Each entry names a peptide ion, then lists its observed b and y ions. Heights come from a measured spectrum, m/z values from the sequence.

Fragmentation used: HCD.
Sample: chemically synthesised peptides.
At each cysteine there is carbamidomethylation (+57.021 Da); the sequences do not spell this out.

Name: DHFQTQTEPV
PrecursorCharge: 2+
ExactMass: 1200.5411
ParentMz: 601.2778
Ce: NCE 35
peaks:
  - [118.086, 3, "y1+"]
  - [215.139, 100, "y2+"]
  - [253.093, 16, "b2+"]
  - [400.162, 15, "b3+"]
  - [528.220, 12, "b4+"]
  - [629.268, 6, "b5+"]
  - [757.326, 5, "b6+"]
  - [858.374, 3, "b7+"]
  - [987.417, 4, "b8+"]

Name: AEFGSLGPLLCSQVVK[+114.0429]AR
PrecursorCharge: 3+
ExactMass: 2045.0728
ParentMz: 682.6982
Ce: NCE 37
peaks:
  - [175.119, 31, "y1+"]
  - [201.087, 61, "b2+"]
  - [246.156, 24, "y2+"]
  - [294.185, 3, "y4++"]
  - [348.155, 3, "b3+"]
  - [407.748, 1, "y6++"]
  - [451.264, 3, "y7++"]
  - [488.294, 48, "y3+"]
  - [531.280, 4, "y8++"]
  - [587.362, 96, "y4+"]
  - [587.822, 2, "y9++"]
  - [605.293, 2, "b6+"]
  - [662.314, 6, "b7+"]
  - [686.431, 60, "y5+"]
  - [692.890, 8, "y11++"]
  - [721.401, 2, "y12++"]
  - [814.489, 31, "y6+"]
  - [872.451, 3, "b9+"]
  - [901.521, 79, "y7+"]
  - [1061.552, 100, "y8+"]
  - [1174.636, 40, "y9+"]
  - [1287.720, 10, "y10+"]
  - [1384.773, 12, "y11+"]
  - [1441.794, 10, "y12+"]

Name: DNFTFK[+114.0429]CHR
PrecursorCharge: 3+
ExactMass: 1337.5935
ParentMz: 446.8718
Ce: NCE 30
peaks:
  - [156.593, 1, "y2++"]
  - [175.119, 37, "y1+"]
  - [230.077, 51, "b2+"]
  - [236.608, 5, "y3++"]
  - [312.178, 28, "y2+"]
  - [357.677, 27, "y4++"]
  - [377.146, 2, "b3+"]
  - [431.211, 100, "y5++"]
  - [472.209, 81, "y3+"]
  - [481.735, 94, "y6++"]
  - [555.269, 63, "y7++"]
  - [612.291, 4, "y8++"]
  - [714.346, 52, "y4+"]
  - [861.415, 33, "y5+"]
  - [962.463, 8, "y6+"]